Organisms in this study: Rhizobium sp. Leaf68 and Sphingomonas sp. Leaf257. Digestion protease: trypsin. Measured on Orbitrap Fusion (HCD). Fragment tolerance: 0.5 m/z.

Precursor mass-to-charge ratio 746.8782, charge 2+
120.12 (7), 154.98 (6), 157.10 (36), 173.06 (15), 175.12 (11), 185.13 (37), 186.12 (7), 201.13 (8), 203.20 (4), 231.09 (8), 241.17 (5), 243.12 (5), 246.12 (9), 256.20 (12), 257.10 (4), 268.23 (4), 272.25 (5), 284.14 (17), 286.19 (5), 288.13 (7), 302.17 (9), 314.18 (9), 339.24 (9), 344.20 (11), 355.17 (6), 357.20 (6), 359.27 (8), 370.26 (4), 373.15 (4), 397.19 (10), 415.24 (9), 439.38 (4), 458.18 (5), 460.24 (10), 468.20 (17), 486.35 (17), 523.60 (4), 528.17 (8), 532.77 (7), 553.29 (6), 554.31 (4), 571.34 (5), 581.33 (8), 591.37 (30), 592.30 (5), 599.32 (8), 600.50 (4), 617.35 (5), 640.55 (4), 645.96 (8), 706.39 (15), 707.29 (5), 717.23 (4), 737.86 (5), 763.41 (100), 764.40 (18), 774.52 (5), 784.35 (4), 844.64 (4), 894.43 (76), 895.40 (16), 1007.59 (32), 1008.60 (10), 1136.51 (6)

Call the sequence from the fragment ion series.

The uncharged mass of the precursor at m/z 746.8782 (2+) is 1491.742 Da.

y series read C-terminus first; origin at water plus a proton (19.018):
y1 175.12: +156.10 = R
y2 288.13: +113.01 = L/I
y3 359.27: +71.14 = A
y4 460.24: +100.97 = T
y5 591.37: +131.13 = M
y6 706.39: +115.02 = D
y7 763.41: +57.02 = G
y8 894.43: +131.02 = M
y9 1007.59: +113.16 = L/I
y10 1136.51: +128.92 = E
Taking the last y ion from MH+ leaves 356.24 = an unread stretch

We read the b series from the N-terminus, starting from a proton (1.007):
b2 185.13: +184.12 = possibly A + L/I, or P + S (order not shown)
b3 256.20: +71.07 = A
b4 357.20: +101.00 = T
b5 486.35: +129.15 = E
b6 599.32: +112.97 = L/I

From these steps alone: (184.12 Da)ATELMGDMTALR. Leu and Ile weigh the same, so both are written L.

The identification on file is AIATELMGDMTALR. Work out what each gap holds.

AI weighs 184.121, for the gap of 184.12.
Total: 1491.743 Da calculated, 1491.742 Da from the precursor.

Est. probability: 99%
Peak annotations: 175.12 is y1, 288.13 is y2, 359.27 is y3, 460.24 is y4, 591.37 is y5, 706.39 is y6, 763.41 is y7, 894.43 is y8, 1007.59 is y9, 1136.51 is y10, 185.13 is b2, 256.20 is b3, 357.20 is b4, 486.35 is b5, 599.32 is b6, 645.96 is y12-H2O^2+, 339.24 is b4-H2O, 468.20 is b5-H2O, 581.33 is b6-H2O, 571.34 is a6, 157.10 is a2 or y1-H2O, 737.86 is precursor-H2O^2+, 592.30 is y5 13C, 707.29 is y6 13C, 764.40 is y7 13C, 895.40 is y8 13C, 1008.60 is y9 13C